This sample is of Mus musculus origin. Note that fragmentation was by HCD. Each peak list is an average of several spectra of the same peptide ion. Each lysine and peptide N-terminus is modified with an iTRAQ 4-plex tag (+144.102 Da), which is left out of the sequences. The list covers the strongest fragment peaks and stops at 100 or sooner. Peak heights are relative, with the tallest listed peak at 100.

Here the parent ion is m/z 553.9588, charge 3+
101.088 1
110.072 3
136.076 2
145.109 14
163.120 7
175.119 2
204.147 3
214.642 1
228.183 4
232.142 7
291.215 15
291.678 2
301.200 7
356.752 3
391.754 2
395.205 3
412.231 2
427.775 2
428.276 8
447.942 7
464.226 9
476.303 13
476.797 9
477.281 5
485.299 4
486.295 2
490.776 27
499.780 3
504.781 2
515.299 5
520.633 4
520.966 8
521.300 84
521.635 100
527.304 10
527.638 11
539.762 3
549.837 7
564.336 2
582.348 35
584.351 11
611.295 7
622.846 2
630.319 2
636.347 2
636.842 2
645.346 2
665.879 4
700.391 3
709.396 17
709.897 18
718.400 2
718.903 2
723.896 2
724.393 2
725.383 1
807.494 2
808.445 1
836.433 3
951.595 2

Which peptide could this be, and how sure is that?
SYS[Phospho]FPKPGHK
ID confidence: near certain, 99%

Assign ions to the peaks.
[(110.072, "Imm-H"), (136.076, "Imm-Y"), (145.109, "intact tag"), (204.147, "a1"), (214.642, "y2++"), (232.142, "b1"), (291.215, "y1"), (291.678, "y4++"), (395.205, "b2"), (427.775, "y5++"), (428.276, "y2"), (464.226, "b3-H3PO4"), (476.303, "y6++"), (485.299, "y3"), (486.295, "y3 isotope"), (490.776, "b6-H3PO4++"), (521.300, "precursor-H3PO4+++"), (521.635, "precursor-H3PO4+++ isotope"), (539.762, "b6++"), (549.837, "y7++"), (564.336, "y4-H2O"), (582.348, "y4"), (584.351, "y8-H3PO4++"), (611.295, "b4-H3PO4"), (636.347, "b9-H3PO4++"), (636.842, "b9-H3PO4++ isotope"), (665.879, "y9-H3PO4++"), (951.595, "y6")]

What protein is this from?
Tyrosine-protein kinase SYK (Syk, P48025), residues 289 to 298.

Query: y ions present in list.
y1, y2, y3, y4, y5, y6 and y7.

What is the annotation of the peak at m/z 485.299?
m/z 485.299 is y3: the last 3 residues (GHK), charge 1+.

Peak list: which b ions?
b1, b2 and b6.